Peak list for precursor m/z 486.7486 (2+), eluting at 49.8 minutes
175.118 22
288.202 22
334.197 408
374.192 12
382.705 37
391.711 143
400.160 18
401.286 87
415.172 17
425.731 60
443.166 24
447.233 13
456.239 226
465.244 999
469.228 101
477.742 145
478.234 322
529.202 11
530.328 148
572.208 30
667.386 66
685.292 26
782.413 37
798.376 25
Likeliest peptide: [Carbamyl]-FDHLEIR
Posterior probability: 0.65
Lower-ranked matches: [Carbamyl]-FDHELIR (confidence 0.20)
Measured neutral mass: 971.483 Da
Fragment annotation under the best match: y1 = 175.118 | y2 = 288.202 | y5²⁺ = 334.197 | y6-H2O²⁺ = 382.705 | y6²⁺ = 391.711 | a3 = 415.172 | b3 = 443.166 | p-H2O²⁺ = 477.742 | p-NH3²⁺ = 478.234 | y4 = 530.328 | y5 = 667.386 | b5 = 685.292 | y6 = 782.413 | b6 = 798.376

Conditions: Species of origin: Mus musculus. Conditions of this sample: genotype: humanized sickle cell disease (Townes); material: urinary exosomes. Protease used: trypsin. Peptides were fragmented with CID and the spectra were recorded on LTQ Orbitrap.